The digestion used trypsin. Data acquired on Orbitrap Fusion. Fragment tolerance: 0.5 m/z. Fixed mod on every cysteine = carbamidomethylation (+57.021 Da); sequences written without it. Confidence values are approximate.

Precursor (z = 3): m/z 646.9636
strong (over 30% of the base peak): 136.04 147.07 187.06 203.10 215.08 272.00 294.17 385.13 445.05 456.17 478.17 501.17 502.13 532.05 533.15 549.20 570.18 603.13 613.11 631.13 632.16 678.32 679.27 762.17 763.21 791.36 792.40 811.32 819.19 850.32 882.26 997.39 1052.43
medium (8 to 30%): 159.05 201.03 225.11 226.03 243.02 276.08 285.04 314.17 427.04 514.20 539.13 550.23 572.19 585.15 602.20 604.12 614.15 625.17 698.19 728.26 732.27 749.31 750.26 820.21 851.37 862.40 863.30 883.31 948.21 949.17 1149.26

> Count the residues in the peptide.
Number of residues: 17.

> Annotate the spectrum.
{"y1": 147.07, "y2-H2O": 276.08, "b2": 285.04, "y2": 294.17, "b3-H2O": 427.04, "b3": 445.05, "y4": 478.17, "b4": 532.05, "b9(2+)": 539.13, "y5": 549.20, "y5 isotope": 550.23, "b5-H2O": 613.11, "b5-H2O isotope": 614.15, "b5 or b11(2+)": 631.13, "y6": 678.32, "y6 isotope": 679.27, "b6": 762.17, "b6 isotope": 763.21, "y7": 791.36, "y7 isotope": 792.40, "b7": 819.19, "b7 isotope": 820.21, "y8": 862.40, "b8": 948.21}

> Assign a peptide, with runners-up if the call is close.
M[Oxidation]HCSVMGEEALEAAIFK
Confidence in the match: very strong
Could also be: none